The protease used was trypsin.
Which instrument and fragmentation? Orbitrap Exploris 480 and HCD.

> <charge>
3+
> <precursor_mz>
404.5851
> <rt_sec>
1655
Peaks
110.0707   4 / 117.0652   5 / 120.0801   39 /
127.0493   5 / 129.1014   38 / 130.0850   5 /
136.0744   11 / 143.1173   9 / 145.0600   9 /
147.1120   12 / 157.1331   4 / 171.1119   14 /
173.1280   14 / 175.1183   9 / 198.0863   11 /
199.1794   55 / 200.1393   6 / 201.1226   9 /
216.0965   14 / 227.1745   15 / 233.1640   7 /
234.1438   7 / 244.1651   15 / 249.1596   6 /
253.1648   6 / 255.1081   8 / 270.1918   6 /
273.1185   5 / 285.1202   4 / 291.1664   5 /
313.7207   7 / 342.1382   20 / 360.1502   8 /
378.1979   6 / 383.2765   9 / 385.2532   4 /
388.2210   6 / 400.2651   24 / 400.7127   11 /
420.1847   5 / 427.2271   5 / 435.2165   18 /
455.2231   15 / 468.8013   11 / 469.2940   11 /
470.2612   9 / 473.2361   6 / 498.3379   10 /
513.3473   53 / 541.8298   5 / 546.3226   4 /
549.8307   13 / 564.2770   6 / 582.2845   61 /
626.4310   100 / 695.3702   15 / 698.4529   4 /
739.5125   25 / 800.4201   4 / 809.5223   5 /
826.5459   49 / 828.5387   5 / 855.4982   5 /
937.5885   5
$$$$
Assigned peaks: 147.1120 (y1) | 244.1651 (y2) | 400.2651 (y3) | 513.3473 (y4) | 626.4310 (y5) | 313.7207 (y5 2+) | 739.5125 (y6) | 826.5459 (y7) | 549.8307 (y10 2+) | 171.1119 (b2) | 473.2361 (b5) | 129.1014 (y1-H2O) | 130.0850 (y1-NH3) | 809.5223 (y7-NH3) | 468.8013 (y8-H2O 2+) | 469.2940 (y8-NH3 2+) | 455.2231 (b5-H2O) | 143.1173 (a2) | 117.0652 (int GS-CO) | 127.0493 (int GS-H2O) | 145.0600 (int GS) | 173.1280 (int SI-CO) | 198.0863 (int SQ-H2O) | 199.1794 (int IL-CO) | 201.1226 (int SI) | 216.0965 (int SQ) | 227.1745 (int IL) | 255.1081 (int GSQ-H2O) | 270.1918 (int LR) | 273.1185 (int GSQ) | 360.1502 (int GSQS) | 383.2765 (int LLR)
Call: IGSQSILLRPK (confident)
Mods: none
Formula: C54H98N16O15
Theoretical neutral mass: 1210.7398 Da
Matched intensity: 65%
Cleavages seen: 9 of 10
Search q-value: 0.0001
Measured neutral mass: 1210.733 Da